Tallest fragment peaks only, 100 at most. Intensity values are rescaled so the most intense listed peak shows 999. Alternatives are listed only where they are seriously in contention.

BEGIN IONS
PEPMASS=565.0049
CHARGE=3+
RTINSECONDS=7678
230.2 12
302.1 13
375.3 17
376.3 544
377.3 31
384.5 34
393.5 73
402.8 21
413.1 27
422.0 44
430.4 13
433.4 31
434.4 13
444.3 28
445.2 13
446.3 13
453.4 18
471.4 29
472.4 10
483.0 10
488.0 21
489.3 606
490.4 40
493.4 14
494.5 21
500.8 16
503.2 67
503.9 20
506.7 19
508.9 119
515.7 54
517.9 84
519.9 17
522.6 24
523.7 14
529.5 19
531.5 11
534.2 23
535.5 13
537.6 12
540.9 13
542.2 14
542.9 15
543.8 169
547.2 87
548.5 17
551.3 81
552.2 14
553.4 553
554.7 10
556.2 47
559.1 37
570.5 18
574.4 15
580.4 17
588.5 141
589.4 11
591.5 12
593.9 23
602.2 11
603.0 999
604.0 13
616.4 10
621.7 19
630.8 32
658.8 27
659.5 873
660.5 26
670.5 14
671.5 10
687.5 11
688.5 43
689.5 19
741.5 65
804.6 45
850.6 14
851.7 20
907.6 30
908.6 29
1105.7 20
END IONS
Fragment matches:
  376.3 y_1
  489.3 y_2
  588.5 y_3
  659.5 y_4
  377.3 b_1
  490.4 b_2
  804.6 b_6
  402.8 b_6++
  517.9 b_8++
  553.4 b_9++
  471.4 y_2-H2O
  508.9 b_8-H2O++
  472.4 y_2-H2O 13C
  589.4 y_3 13C
  660.5 y_4 13C
Best match: [+229.1629]-M[+15.9949]LSAGVTEAVLK[+229.1629] (high, 99%)
Modifications: a TMT 6/10/11-plex tag on the N-terminus, oxidation on M1 and a TMT 6/10/11-plex tag on K12
Calculated mass: 1691.9897 Da
Explained intensity: 54%
Backbone bonds with an ion: 7 of 11
Source protein: Rap1 GTPase-GDP dissociation stimulator 1 (RAP1GDS1, P52306)
Residues: 398-409
Organism: Homo sapiens
Order not fixed by the main ion series: S3-V6, T7-E8

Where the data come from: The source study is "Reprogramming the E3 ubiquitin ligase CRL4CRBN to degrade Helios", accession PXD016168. The sample was prepared from Homo sapiens. The study develops small-molecule molecular glues that reprogram the CRL4-CRBN E3 ligase to degrade the Treg transcription factor Helios. Global proteomics in Jurkat cells treated with DMSO (triplicate) or 1 µM of compound ALV1 or ALV2 for 4 hours assesses degradation selectivity, with all conditions multiplexed in one TMT 11-plex pool analysed as 24 fractions. Conditions of this sample: run type: fraction series; strain: Jurkat; material: cells; health: T-cell acute lymphoblastic leukemia cell line; time: 4 hours; tmt channels: vehicle (DMSO) x3, ALV1 1 µM, ALV2 1 µM; fraction: 19. Enzyme: trypsin. Recorded with CID fragmentation (instrument: Orbitrap Fusion Lumos). Fragments were measured at unit resolution, so match them within 0.5 m/z.